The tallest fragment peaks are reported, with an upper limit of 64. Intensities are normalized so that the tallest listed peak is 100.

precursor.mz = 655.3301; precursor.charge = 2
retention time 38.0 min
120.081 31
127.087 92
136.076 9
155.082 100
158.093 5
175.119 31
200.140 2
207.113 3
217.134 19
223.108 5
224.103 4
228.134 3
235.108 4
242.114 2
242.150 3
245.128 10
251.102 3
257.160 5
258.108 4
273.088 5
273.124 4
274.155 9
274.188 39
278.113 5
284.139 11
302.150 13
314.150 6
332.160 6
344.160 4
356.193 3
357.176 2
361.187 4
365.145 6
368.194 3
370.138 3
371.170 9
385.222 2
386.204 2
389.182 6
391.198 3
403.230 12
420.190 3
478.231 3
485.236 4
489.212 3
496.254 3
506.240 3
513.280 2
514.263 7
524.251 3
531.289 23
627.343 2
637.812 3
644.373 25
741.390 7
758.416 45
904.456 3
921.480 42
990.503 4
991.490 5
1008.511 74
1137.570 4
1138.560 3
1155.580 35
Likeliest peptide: GPFSYNLQEVR
Probability: 99%
Explained intensity: 95%; Measured neutral mass: 1308.646 Da; Order taken from the database: G1-P2
Peaks accounted for: {"175.119": "y1", "274.188": "y2", "403.230": "y3", "531.289": "y4", "644.373": "y5", "758.416": "y6", "921.480": "y7", "1008.511": "y8", "1155.580": "y9", "155.082": "b2", "302.150": "b3", "389.182": "b4", "158.093": "y1-NH3", "257.160": "y2-NH3", "385.222": "y3-H2O", "386.204": "y3-NH3", "513.280": "y4-H2O", "514.263": "y4-NH3", "627.343": "y5-NH3", "741.390": "y6-NH3", "904.456": "y7-NH3", "990.503": "y8-H2O", "991.490": "y8-NH3", "1137.570": "y9-H2O", "1138.560": "y9-NH3", "284.139": "b3-H2O", "371.170": "b4-H2O", "127.087": "a2", "274.155": "a3", "361.187": "a4", "200.140": "internal NL-CO", "207.113": "internal FS-CO", "217.134": "internal PF-CO", "223.108": "internal SY-CO", "228.134": "internal NL", "235.108": "internal FS", "242.150": "internal LQ", "245.128": "internal PF", "251.102": "internal SY", "258.108": "internal QE", "278.113": "internal YN", "314.150": "internal PFS-H2O", "332.160": "internal PFS", "356.193": "internal NLQ", "357.176": "internal QEV", "365.145": "internal SYN", "391.198": "internal YNL", "478.231": "internal SYNL", "485.236": "internal NLQE", "120.081": "F immonium", "136.076": "Y immonium"}

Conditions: The sample: run type: standard. How were the ions fragmented? By HCD. Origin: chemical peptide synthesis.